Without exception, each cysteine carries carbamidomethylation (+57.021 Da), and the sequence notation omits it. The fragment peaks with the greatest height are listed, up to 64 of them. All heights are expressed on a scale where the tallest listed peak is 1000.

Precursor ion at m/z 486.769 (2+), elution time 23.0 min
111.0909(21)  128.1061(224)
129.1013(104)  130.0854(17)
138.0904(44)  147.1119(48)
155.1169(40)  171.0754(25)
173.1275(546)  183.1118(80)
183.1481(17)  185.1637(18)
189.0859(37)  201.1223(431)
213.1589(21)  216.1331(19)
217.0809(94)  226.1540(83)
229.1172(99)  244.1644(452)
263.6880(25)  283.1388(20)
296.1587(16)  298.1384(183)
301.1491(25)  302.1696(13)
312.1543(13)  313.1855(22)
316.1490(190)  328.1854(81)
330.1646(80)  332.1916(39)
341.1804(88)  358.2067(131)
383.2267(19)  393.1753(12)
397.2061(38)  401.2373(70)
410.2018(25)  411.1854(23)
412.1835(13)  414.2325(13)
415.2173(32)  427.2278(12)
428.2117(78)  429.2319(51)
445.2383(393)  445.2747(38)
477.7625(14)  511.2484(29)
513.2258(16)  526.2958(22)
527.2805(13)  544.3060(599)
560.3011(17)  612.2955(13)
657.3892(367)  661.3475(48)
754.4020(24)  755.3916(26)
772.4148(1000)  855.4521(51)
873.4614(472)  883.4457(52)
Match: VTDIVSNPK (confident, 99%)
PTMs: none; Protein: Lipoprotein (Fjoh_3984, A5FCS9); Protein positions: 166-174; Taxon: Flavobacterium johnsoniae; Neutral mass: 971.523 Da
Peak identities:
mz,ion
147.1119,y1
244.1644,y2
358.2067,y3
445.2383,y4
544.3060,y5
657.3892,y6
772.4148,y7
873.4614,y8
201.1223,b2
316.1490,b3
429.2319,b4
129.1013,y1-H2O
130.0854,y1-NH3
226.1540,y2-H2O
341.1804,y3-NH3
427.2278,y4-H2O
428.2117,y4-NH3
526.2958,y5-H2O
527.2805,y5-NH3
754.4020,y7-H2O
755.3916,y7-NH3
855.4521,y8-H2O
183.1118,b2-H2O
298.1384,b3-H2O
173.1275,a2
401.2373,a4
477.7625,precursor-H2O 2+
185.1637,IV-CO internal
189.0859,TD-CO internal
213.1589,IV internal
217.0809,TD internal
229.1172,DI internal
283.1388,VSN-H2O internal
301.1491,VSN internal
312.1543,TDI-H2O internal
328.1854,DIV internal
330.1646,TDI internal
414.2325,IVSN internal
415.2173,DIVS internal
Probably mixed in: SKKPIQLTDIGQK, charge 3, m/z 485.95; its peaks: b2 216.1331, y3 332.1916, y4 445.2747, y5 560.3011, y6 661.3475

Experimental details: The sample was prepared from Flavobacterium johnsoniae UW101. Sample details: strain: UW101; material: soluble fraction; extract: SDS-PAGE gel bands, trypsin digest. Proteolysis was carried out with trypsin. The instrument in this experiment was Orbitrap Fusion Lumos.